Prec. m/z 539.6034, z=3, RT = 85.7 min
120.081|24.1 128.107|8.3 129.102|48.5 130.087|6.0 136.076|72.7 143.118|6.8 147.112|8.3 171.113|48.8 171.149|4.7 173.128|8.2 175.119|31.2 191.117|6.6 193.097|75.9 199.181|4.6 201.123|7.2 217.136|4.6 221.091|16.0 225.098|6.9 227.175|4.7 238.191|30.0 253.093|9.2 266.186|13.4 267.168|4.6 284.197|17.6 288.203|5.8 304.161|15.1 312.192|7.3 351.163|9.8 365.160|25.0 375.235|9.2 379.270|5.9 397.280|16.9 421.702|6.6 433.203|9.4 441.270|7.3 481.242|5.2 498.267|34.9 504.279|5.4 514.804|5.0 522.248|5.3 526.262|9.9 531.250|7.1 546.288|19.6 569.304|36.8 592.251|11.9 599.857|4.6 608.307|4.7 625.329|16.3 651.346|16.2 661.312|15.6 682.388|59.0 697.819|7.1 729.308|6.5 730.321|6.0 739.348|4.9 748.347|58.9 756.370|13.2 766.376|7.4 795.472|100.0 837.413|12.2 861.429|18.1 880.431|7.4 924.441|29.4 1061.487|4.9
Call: (+26)-NKQEVMISDLEER [0.70]
Fragment annotation: {"y1": 175.119, "y2": 304.161, "y3": 433.203, "a4": 498.267, "b4": 526.262, "y4": 546.288, "b5-NH3": 608.307, "b5": 625.329, "y5": 661.312, "b6-NH3": 739.348, "y6": 748.347, "b6": 756.370, "y7": 861.429}

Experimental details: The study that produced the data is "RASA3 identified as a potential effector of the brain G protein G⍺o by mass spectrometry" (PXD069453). The sample was taken from Mus musculus. Cleaved with trypsin. Precursors were fragmented using HCD; instrument: Q Exactive Plus.